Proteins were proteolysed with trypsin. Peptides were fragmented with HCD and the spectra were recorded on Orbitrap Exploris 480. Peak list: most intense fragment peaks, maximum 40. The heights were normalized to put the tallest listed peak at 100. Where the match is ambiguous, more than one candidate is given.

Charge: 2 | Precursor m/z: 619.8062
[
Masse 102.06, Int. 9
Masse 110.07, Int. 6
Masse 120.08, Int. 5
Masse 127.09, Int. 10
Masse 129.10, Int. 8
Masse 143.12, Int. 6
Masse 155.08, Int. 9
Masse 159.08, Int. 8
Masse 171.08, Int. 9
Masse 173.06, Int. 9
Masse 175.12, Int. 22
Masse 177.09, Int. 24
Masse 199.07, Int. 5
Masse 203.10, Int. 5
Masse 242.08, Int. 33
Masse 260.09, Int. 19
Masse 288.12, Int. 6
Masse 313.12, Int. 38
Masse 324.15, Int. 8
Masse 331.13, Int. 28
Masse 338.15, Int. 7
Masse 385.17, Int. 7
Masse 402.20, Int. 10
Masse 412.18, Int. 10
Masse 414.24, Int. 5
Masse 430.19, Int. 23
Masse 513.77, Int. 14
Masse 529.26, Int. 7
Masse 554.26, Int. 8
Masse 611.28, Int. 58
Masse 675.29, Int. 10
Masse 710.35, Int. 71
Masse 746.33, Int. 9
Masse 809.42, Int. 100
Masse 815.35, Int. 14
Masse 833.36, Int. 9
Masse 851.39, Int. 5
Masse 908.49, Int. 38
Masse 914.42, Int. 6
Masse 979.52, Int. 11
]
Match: DGSAVVVGYTDR (0.99)
Modifications: none
Chemical formula: C52H83N15O20
Calculated mass: 1237.5939 Da
Precursor error: +3.2 ppm
Bond coverage: 8 of 11
Assigned peaks: 159.08 -> int SA; 173.06 -> b_2; 175.12 -> y_1; 242.08 -> b_3-H2O; 260.09 -> b_3; 313.12 -> b_4-H2O; 331.13 -> b_4; 402.20 -> a_5; 412.18 -> b_5-H2O; 430.19 -> b_5; 529.26 -> b_6; 554.26 -> y_4; 611.28 -> y_5; 710.35 -> y_6; 809.42 -> y_7; 908.49 -> y_8; 979.52 -> y_9